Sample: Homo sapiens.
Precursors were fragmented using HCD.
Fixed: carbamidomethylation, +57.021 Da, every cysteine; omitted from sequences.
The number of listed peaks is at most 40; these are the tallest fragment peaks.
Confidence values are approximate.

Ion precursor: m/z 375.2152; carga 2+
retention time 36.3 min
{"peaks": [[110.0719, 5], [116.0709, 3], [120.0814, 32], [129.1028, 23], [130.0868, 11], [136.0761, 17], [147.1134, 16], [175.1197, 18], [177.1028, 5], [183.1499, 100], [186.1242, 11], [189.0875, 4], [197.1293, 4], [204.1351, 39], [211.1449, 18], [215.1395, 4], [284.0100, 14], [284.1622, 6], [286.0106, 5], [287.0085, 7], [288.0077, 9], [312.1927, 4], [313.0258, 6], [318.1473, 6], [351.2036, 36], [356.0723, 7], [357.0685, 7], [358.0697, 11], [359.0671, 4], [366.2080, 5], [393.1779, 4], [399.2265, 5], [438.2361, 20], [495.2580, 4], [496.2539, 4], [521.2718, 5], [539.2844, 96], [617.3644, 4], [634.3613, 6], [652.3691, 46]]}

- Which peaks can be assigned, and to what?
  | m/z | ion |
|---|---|
| 120.0814 | imm(F) |
| 129.1028 | y1-18 |
| 130.0868 | y1-17 |
| 147.1134 | y1 |
| 183.1499 | a2 |
| 186.1242 | y2-18 |
| 189.0875 | int TS |
| 197.1293 | int IT-18 |
| 204.1351 | y2 |
| 211.1449 | b2 |
| 215.1395 | int IT |
| 312.1927 | b3 |
| 351.2036 | y3 |
| 366.2080 | precursor-18^2 |
| 393.1779 | int TSFG |
| 399.2265 | b4 |
| 438.2361 | y4 |
| 521.2718 | y5-18 |
| 539.2844 | y5 |
| 634.3613 | y6-18 |
| 652.3691 | y6 |

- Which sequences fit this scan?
  PITSFGK
Probability correct: 99%

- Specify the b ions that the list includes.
  b2, b3 and b4.

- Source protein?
  DCC-interacting protein 13-beta (APPL2, Q8NEU8), residues 400 to 406.

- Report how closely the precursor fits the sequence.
  The deviation from the calculated m/z of 375.2132 is +5.2 ppm.